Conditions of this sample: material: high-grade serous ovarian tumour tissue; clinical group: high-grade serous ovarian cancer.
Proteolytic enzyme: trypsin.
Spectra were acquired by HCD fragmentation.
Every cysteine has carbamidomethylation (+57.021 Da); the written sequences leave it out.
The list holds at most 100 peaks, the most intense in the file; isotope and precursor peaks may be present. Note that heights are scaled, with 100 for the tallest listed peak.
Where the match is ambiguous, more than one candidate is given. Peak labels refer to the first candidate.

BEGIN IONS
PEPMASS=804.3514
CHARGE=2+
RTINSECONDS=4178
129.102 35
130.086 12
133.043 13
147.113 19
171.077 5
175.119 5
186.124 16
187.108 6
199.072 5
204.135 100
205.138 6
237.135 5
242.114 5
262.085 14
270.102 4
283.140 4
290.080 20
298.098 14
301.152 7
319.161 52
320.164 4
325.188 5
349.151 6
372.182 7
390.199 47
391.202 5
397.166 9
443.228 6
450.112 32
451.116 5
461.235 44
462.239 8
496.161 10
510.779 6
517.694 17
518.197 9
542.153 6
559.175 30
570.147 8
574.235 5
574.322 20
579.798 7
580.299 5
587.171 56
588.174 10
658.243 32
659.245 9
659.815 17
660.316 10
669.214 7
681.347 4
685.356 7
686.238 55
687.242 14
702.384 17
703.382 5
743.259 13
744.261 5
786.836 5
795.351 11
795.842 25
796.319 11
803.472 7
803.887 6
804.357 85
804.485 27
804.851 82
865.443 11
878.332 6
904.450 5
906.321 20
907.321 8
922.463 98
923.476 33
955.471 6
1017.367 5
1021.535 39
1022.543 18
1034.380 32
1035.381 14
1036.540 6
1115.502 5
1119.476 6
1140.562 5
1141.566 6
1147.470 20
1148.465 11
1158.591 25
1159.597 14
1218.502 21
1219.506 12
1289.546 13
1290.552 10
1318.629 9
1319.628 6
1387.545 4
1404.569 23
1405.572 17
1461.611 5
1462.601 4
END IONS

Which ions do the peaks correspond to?
m/z 129.102: y1-H2O
m/z 130.086: y1-NH3
m/z 133.043: a1
m/z 147.113: y1
m/z 186.124: y2-H2O
m/z 187.108: y2-NH3
m/z 204.135: y2
m/z 205.138: y2 iso1
m/z 237.135: int(HV)
m/z 262.085: a2
m/z 270.102: int(CH-CO)
m/z 290.080: b2
m/z 298.098: int(CH)
m/z 301.152: y3-H2O
m/z 319.161: y3
m/z 320.164: int(VGY)
m/z 349.151: int(GYQ)
m/z 390.199: y4
m/z 391.202: y4 iso1
m/z 397.166: int(CHV)
m/z 443.228: y5-H2O
m/z 450.112: b3
m/z 451.116: b3 iso1
m/z 461.235: y5
m/z 462.239: int(GYQL)
m/z 517.694: b8²⁺
m/z 518.197: b8²⁺ iso1
m/z 559.175: a4
m/z 574.235: b9²⁺
m/z 574.322: y6
m/z 579.798: y11²⁺
m/z 580.299: y11²⁺ iso1
m/z 587.171: b4
m/z 588.174: b4 iso1
m/z 658.243: a5
m/z 659.245: a5 iso1
m/z 659.815: y12²⁺
m/z 660.316: y12²⁺ iso1
m/z 685.356: y7-NH3
m/z 686.238: b5
m/z 687.242: b5 iso1
m/z 702.384: y7
m/z 703.382: y7 iso1
m/z 743.259: b6
m/z 744.261: b6 iso1
m/z 795.351: prec-H2O²⁺
m/z 795.842: prec-NH3²⁺
m/z 804.357: prec²⁺
m/z 865.443: y8
m/z 878.332: a7
m/z 904.450: y9-H2O
m/z 906.321: b7
m/z 907.321: b7 iso1
m/z 922.463: y9
m/z 1017.367: b8-NH3
m/z 1021.535: y10
m/z 1022.543: y10 iso1
m/z 1034.380: b8
m/z 1035.381: b8 iso1
m/z 1119.476: a9
m/z 1141.566: y11-NH3
m/z 1147.470: b9
m/z 1148.465: b9 iso1
m/z 1158.591: y11
m/z 1159.597: y11 iso1
m/z 1218.502: b10
m/z 1219.506: b10 iso1
m/z 1289.546: b11
m/z 1290.552: b11 iso1
m/z 1318.629: y12
m/z 1319.628: y12 iso1
m/z 1387.545: b12-NH3
m/z 1404.569: b12
m/z 1405.572: b12 iso1

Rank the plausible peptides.
CECHVGYQLAADGK (0.99)

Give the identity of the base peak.
Ion y2 is the peak at m/z 204.135: the last 2 residues (GK), charge 1+.

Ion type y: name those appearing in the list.
y1, y2, y3, y4, y5, y6, y7, y8, y9, y10, y11 and y12.

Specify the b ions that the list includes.
b2, b3, b4, b5, b6, b7, b8, b9, b10, b11 and b12.